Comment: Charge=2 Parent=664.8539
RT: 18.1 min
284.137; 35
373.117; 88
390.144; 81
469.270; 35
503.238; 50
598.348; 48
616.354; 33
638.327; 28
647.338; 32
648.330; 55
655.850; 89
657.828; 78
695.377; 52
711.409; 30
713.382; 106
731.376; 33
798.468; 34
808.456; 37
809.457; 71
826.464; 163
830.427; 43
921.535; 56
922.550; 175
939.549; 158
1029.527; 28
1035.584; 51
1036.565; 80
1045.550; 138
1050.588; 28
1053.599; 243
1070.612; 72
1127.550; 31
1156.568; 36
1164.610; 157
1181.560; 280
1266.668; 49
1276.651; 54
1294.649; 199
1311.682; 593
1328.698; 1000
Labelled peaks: y4+ (503.238); y7+ +VDL (830.427); y9+ +SK (1045.550); b5+ (598.348); b6+ +D (713.382); b7+ +L (826.464); b8+ +L (939.549); b9+ +N (1053.599); y10-NH3+ (1156.568); b6-H2O+ (695.377); b7-H2O+ (808.456); b8-H2O+ (921.535); b9-H2O+ (1035.584); b9-NH3+ (1036.565); b10-NH3+ (1164.610); a7+ (798.468); p-H2O++ (655.850); p+ (1328.698)
What it could be:
1. (ac)-LQSKVDLLNQE | strong
Mods: acetylation on the N-terminus | Backbone bonds with an ion: 7 of 10 | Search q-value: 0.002 | Source protein: Keratin, type II cytoskeletal 2 epidermal (KRT2, P35908) | Protein positions: 299-309 | Protein's organism: Homo sapiens | Precursor neutral mass: 1327.693 Da

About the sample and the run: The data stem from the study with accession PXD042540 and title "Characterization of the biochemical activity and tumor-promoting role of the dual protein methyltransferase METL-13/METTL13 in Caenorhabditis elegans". Source species: Caenorhabditis elegans. Proteolytic enzyme: Glu-C.